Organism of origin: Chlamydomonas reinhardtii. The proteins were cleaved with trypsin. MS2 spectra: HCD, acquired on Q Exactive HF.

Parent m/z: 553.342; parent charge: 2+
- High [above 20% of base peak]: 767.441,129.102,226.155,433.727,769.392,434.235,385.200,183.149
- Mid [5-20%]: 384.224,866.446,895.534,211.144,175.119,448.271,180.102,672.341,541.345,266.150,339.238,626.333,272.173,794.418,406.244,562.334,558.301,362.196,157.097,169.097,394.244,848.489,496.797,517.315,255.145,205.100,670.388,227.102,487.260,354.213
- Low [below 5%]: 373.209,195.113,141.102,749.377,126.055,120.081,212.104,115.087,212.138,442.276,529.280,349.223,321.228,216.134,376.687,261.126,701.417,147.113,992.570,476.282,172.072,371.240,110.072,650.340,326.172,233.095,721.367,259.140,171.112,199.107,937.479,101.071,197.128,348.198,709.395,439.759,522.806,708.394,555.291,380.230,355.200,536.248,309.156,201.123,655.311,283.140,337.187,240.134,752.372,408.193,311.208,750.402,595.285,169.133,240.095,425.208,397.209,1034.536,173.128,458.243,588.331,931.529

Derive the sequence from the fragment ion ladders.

The precursor ion at m/z 553.342 carries charge 2+, so its neutral mass is 1104.669 Da.

y series, C-terminal residue first, counted from water plus a proton (19.018):
y1 175.119: +156.101 = R
y3 371.240: +196.121 = a mass that would fit P + V
y4 442.276: +71.036 = A
y5 541.345: +99.069 = V
y6 670.388: +129.043 = E
y7 767.441: +97.053 = P
y8 895.534: +128.093 = K
Step from the last y ion to MH+: 210.14 = a mass that would fit L/I + P

b ladder from the N-terminus, baseline proton = 1.007:
b2 211.144: +210.137 = a mass that would fit L/I + P
b3 339.238: +128.094 = K

Result: [gap 210.137]KPEVA[gap 196.121]R, incomplete where a mass is shown.

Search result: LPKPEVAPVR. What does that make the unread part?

- LP: calculated 210.137, observed 210.137
- PV: calculated 196.121, observed 196.121
The peptide's calculated mass is 1104.666 Da.

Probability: 98%
What each peak is:
175.119,y1
371.240,y3
442.276,y4
541.345,y5
670.388,y6
767.441,y7
384.224,y7^2
895.534,y8
448.271,y8^2
496.797,y9^2
211.144,b2
339.238,b3
354.213,y3-17
439.759,y8-17^2
321.228,b3-18
183.149,a2
326.172,internal PEV
337.187,internal KPE-18
355.200,internal KPE
397.209,internal PEVA
Apparently also in the isolation window: TMKPPAPAPPNASQPR [z=3] - b2 233.095, y2 272.173, b4 458.243, y4 487.260, y5 558.301, b6 626.333, y6 672.341, y7 769.392, b8 794.418, y8 866.446, y9 937.479, y10 1034.536